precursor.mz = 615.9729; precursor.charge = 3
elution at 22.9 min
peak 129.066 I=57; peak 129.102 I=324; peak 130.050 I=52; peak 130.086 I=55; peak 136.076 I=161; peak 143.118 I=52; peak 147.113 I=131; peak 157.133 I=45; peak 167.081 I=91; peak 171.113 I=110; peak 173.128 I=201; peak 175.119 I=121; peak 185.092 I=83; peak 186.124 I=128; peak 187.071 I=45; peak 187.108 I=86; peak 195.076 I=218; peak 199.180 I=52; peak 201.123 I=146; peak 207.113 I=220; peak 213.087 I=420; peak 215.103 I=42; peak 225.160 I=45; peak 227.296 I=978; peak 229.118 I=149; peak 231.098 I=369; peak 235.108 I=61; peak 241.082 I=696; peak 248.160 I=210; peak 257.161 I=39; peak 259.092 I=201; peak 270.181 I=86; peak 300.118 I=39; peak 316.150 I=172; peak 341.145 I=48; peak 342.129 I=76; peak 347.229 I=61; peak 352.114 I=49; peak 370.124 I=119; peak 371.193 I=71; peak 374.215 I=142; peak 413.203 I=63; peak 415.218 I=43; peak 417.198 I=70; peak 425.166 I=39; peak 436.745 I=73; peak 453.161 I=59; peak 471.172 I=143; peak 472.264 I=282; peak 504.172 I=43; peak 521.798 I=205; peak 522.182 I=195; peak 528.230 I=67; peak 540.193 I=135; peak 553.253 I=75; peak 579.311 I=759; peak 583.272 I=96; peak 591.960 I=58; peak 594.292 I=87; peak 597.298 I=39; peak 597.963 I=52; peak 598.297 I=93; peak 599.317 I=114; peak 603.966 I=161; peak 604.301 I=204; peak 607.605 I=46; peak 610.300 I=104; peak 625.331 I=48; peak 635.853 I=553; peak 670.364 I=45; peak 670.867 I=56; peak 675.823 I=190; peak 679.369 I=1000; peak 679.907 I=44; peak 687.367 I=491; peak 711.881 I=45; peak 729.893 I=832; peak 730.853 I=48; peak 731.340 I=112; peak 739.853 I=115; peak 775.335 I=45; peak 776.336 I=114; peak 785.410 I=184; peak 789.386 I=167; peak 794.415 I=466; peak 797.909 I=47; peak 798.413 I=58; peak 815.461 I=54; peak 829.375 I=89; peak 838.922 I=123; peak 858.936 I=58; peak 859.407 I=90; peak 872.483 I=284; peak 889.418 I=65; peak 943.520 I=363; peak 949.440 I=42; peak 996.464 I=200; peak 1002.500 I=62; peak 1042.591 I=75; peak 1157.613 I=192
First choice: EEETSIDVAGKPNEVTK
Confidence: 0.99
PTMs: none
Monoisotopic mass: 1844.9004 Da
Error: -1.9 ppm
Matched intensity: 60%
Matched peaks:
129.07 → internal AG
129.10 → y1-H2O
130.09 → y1-NH3
143.12 → internal VA-CO
147.11 → y1
171.11 → internal VA
173.13 → internal SI-CO
186.12 → internal GK
187.11 → internal DV-CO
201.12 → internal SI
215.10 → internal DV
229.12 → internal ID
231.10 → a2
241.08 → b2-H2O
248.16 → y2
257.16 → internal AGK
259.09 → b2
316.15 → internal SID
341.15 → internal PNE
347.23 → y3
370.12 → b3-H2O
415.22 → internal SIDV
417.20 → internal TSID
436.75 → y8++
471.17 → b4-H2O
472.26 → y9++
521.80 → y10++
579.31 → y11++
610.30 → prec-NH3+++
635.85 → y12++
670.36 → y13-H2O++
670.87 → y13-H2O++ isotope
679.37 → y13++
687.37 → y6
729.89 → y14++
785.41 → y15-H2O++
794.42 → y15++
815.46 → y7
858.94 → y16++
872.48 → y8
943.52 → y9
1042.59 → y10
1157.61 → y11

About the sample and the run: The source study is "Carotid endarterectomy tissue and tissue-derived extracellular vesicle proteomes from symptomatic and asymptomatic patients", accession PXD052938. The sample was taken from Homo sapiens. Protease for the digest: trypsin. Fragment spectra were generated by HCD and measured on Orbitrap Exploris 480.